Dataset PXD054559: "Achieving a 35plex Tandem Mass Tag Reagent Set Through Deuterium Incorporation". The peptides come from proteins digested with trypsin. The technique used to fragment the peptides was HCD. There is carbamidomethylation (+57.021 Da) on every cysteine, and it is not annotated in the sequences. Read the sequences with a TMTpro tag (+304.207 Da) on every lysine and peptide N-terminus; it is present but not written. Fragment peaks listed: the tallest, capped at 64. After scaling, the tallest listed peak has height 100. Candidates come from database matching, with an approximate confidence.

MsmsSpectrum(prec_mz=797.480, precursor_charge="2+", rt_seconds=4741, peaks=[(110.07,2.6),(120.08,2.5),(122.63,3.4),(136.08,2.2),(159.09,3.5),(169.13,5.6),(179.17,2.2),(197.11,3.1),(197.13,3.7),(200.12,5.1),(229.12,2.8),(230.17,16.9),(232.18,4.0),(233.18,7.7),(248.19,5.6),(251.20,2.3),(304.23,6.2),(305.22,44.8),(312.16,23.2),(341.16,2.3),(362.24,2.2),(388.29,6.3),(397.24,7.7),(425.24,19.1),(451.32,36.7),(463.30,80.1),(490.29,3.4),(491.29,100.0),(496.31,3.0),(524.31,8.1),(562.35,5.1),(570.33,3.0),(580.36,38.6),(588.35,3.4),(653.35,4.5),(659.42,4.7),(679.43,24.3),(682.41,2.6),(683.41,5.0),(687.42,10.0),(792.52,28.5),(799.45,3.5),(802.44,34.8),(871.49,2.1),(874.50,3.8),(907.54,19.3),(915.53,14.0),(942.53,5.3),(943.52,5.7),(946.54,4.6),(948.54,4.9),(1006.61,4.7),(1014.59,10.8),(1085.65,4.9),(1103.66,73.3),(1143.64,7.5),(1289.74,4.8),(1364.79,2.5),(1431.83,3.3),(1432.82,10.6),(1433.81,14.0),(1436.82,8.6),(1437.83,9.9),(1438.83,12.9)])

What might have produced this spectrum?
WPVDLVEK (prob. 0.99)

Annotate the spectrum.
451.32  y1+
580.36  y2+
679.43  y3+
792.52  y4+
907.54  y5+
1006.61  y6+
1103.66  y7+
491.29  b1+
588.35  b2+
687.42  b3+
802.44  b4+
915.53  b5+
1014.59  b6+
1143.64  b7+
562.35  y2-H2O+
1085.65  y7-H2O+
463.30  a1+
659.42  a3+
169.13  int PV-CO
197.13  int PV
229.12  int DL
312.16  int PVD
425.24  int PVDL
524.31  int PVDLV
653.35  int PVDLVE
159.09  imm W
305.22  whole tag

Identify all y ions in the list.
y1, y2, y3, y4, y5, y6 and y7.

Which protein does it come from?
Glycogen phosphorylase, liver form (PYGL, P06737), residues 388 to 395.

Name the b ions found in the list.
b1, b2, b3, b4, b5, b6 and b7.

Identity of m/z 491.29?
Peak m/z 491.29 -> b1+: the first residue (W), charge 1+.